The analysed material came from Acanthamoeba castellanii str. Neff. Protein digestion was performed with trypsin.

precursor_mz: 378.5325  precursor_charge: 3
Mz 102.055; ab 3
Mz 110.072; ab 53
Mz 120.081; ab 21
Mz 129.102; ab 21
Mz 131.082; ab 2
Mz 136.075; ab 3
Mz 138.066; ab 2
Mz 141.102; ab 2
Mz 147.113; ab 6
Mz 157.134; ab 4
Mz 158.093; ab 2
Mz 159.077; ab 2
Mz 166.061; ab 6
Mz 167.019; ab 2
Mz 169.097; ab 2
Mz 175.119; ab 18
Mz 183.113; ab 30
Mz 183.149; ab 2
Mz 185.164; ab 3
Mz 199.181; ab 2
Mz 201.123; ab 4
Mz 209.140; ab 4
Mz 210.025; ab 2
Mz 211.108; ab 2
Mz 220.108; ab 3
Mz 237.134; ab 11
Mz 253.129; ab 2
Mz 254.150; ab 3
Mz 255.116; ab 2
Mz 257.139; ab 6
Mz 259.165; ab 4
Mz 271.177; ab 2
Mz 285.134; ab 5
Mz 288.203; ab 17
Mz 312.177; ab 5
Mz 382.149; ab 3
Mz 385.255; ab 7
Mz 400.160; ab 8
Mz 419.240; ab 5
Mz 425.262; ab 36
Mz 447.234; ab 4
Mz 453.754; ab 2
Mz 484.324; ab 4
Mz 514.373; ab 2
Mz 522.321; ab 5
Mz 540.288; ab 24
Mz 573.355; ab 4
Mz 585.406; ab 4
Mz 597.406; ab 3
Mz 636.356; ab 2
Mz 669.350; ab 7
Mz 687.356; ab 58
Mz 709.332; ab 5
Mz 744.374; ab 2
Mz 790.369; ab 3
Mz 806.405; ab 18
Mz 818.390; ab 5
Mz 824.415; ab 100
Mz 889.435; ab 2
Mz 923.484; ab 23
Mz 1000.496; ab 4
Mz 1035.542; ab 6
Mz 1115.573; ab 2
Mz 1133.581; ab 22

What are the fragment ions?
824.42 is y6; 687.36 is y5; 110.07 is imm. H; 425.26 is y3; 183.11 is a2; 540.29 is y4; 923.48 is y7; 1133.58 is parent; 120.08 is imm. F; 806.41 is y6-H2O; 175.12 is y1; 288.20 is y2; 237.13 is internal VH; 400.16 is internal HFD; 669.35 is y5-H2O; 257.14 is internal HF-CO; 285.13 is internal HF; 709.33 is b6; 419.24 is a4; 447.23 is b4; 209.14 is internal VH-CO; 158.09 is y1-NH3; 211.11 is b2; 271.18 is y2-NH3

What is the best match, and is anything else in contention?
#1 [-17.0265]-QVVHFDHIR, secure

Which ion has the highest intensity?
m/z 824.415 corresponds to y6, i.e. the last 6 residues (HFDHIR), charge 1+.